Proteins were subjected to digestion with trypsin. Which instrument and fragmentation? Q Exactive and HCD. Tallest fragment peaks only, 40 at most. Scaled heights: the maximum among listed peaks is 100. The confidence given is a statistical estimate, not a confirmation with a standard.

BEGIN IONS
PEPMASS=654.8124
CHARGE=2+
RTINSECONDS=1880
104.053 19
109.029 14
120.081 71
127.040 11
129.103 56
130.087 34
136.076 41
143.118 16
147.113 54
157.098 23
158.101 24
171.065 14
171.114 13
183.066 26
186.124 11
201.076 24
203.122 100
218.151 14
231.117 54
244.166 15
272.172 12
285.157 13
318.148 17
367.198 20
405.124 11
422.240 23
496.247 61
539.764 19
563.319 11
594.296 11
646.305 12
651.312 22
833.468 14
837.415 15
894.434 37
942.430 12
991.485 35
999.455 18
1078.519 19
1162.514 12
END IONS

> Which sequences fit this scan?
MVSPGSVNDGFAK (highly likely)

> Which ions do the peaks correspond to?
147.11: y1, 218.15: y2, 422.24: y4, 651.31: y6, 837.42: y8, 894.43: y9, 991.49: y10, 496.25: y10^2+, 1078.52: y11, 539.76: y11^2+, 231.12: b2, 318.15: b3, 1162.51: b12, 129.10: y1-18, 130.09: y1-17, 203.12: a2, 646.31: p-17^2+, 104.05: imm(M), 120.08: imm(F)

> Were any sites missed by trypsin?
Missed cleavages: none.

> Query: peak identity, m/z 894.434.
m/z 894.434 is due to y9, that is, the last 9 residues (GSVNDGFAK), charge 1+.

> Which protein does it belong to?
L-gulonolactone oxidase 5 (GULLO5, O81030, Arabidopsis thaliana), residues 194 to 206; number of other genes with the same peptide: 2.

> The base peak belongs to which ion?
m/z 203.122 is due to a2, that is, the first 2 residues (MV), charge 1+, minus CO.